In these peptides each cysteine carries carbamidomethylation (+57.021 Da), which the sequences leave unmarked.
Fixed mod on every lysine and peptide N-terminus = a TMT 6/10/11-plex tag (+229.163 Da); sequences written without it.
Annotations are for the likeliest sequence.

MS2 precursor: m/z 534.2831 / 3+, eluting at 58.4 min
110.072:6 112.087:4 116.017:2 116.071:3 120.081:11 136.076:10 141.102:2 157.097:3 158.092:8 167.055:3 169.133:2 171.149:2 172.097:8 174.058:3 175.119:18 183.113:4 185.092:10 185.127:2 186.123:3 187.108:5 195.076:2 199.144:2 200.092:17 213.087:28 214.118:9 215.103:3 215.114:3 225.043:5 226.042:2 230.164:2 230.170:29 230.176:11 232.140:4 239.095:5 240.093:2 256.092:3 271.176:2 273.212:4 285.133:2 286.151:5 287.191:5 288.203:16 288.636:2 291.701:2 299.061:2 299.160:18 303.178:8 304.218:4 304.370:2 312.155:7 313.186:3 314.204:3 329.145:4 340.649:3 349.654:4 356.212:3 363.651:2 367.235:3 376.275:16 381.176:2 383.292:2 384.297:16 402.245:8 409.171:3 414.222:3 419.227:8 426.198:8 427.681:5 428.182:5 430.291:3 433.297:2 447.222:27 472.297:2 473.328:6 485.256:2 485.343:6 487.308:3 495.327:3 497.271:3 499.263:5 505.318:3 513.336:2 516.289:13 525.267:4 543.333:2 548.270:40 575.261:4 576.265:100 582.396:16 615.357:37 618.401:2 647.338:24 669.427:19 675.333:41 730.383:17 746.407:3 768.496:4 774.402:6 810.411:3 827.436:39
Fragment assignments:
175.12,y1 +R
232.14,y2 +G
303.18,y3 +A
402.25,y4 +V
516.29,y5 +N
615.36,y6 +V
730.38,y7 +D
827.44,y8 +P
414.22,y8++
287.19,b1 +G
447.22,b2 +C
576.27,b3 +E
675.33,b4 +V
774.40,b5 +V
158.09,y1-NH3
215.11,y2-NH3
286.15,y3-NH3
499.26,y5-NH3
810.41,y8-NH3
419.23,a2
548.27,a3
647.34,a4
746.41,a5
171.15,VV-CO internal
185.09,PD-CO internal
186.12,VN-CO internal
187.11,DV-CO internal
199.14,VV internal
213.09,PD internal
214.12,VN internal
215.10,DV internal
312.16,VPD internal
313.19,VNV internal
329.15,DVN internal
426.20,PDVN internal
525.27,PDVNV internal
112.09,imm(R-NH3)
230.17,tag ion
Hits:
  GCEVVPDVNVAGR - 0.99
Mods: only the fixed ones; Theoretical neutral mass: 1599.8242 Da; Precursor mass error: +2.1 ppm; Matched intensity: 64%; Backbone bonds with an ion: 12 of 12; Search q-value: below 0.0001; Protein match: Fermitin family homolog 1 (FERMT1, Q9BQL6); Taxon: Homo sapiens; Measured neutral mass: 1599.827 Da

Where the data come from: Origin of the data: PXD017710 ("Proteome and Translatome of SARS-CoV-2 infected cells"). Material from Homo sapiens was analysed. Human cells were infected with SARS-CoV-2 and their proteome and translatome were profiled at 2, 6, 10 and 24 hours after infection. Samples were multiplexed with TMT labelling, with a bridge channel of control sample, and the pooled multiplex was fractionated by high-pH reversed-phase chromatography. Sample details: run type: fraction series; material: cells; fraction: 2. enzyme=trypsin. Instrument: Q Exactive HF; fragmentation: HCD.